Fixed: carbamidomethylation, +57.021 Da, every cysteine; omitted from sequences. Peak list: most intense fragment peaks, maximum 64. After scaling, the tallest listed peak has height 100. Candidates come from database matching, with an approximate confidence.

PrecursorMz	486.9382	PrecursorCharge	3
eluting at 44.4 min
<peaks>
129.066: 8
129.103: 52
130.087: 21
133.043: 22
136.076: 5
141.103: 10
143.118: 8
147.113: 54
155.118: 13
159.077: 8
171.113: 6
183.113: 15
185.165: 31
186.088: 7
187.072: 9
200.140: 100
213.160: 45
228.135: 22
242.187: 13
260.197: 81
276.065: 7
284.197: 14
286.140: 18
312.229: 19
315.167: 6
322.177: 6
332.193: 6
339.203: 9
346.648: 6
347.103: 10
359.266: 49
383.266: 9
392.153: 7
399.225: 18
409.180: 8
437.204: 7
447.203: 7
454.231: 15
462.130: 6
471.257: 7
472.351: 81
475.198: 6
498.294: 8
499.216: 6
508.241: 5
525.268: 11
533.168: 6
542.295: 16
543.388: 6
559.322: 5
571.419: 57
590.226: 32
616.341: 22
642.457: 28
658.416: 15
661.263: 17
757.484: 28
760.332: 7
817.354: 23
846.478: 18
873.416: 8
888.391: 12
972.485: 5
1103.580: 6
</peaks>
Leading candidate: NIKDACDAVIVLK 99%
Modified residues: only the fixed ones
Chemical formula: C63H111N17O20S
Calculated monoisotopic mass: 1457.7912 Da
Explained intensity: 80%
Source protein: D-lactate dehydrogenase (cytochrome) (SMUL_0787, A0AA86DYV9)
Species: Sulfurospirillum multivorans
Precursor neutral mass: 1457.793 Da
Matched peaks: y1-H2O at 129.103; y1-NH3 at 130.087; imm. C(cam) at 133.043; int. AV-CO at 143.118; y1 at 147.113; int. DA-CO at 159.077; int. AV at 171.113; int. VI-CO at 185.165; int. DA at 187.072; a2 at 200.140; int. VI at 213.160; b2 at 228.135; y2-H2O at 242.187; y2 at 260.197; int. CD at 276.065; int. AVI at 284.197; int. DAV at 286.140; int. VIV at 312.229; int. KDA at 315.167; b3-NH3 at 339.203; int. DAC at 347.103; y3 at 359.266; int. AVIV at 383.266; int. DAVI at 399.225; b7^2 at 409.180; b4-NH3 at 454.231; int. DACD at 462.130; b4 at 471.257; y4 at 472.351; int. KDAC at 475.198; b5-NH3 at 525.268; b5 at 542.295; y5 at 571.419; y11^2 at 616.341; y6 at 642.457; y7 at 757.484; b7 at 817.354; b8 at 888.391; y10 at 1103.580
Another precursor seems to contribute: GAGMDGIILK, charge 2, m/z 487.77; its peaks: b2 at 129.066; b3 at 186.088; y5 at 543.388; y6 at 658.416; y8 at 846.478

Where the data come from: The study's record names Sulfurospirillum multivorans and Sulfurospirillum cavolei NBRC 109482. Sample conditions: material: cells; extract: crude extract, short SDS gel cleanup. The digestion used trypsin. MS instrument: Orbitrap Fusion | fragmentation: HCD.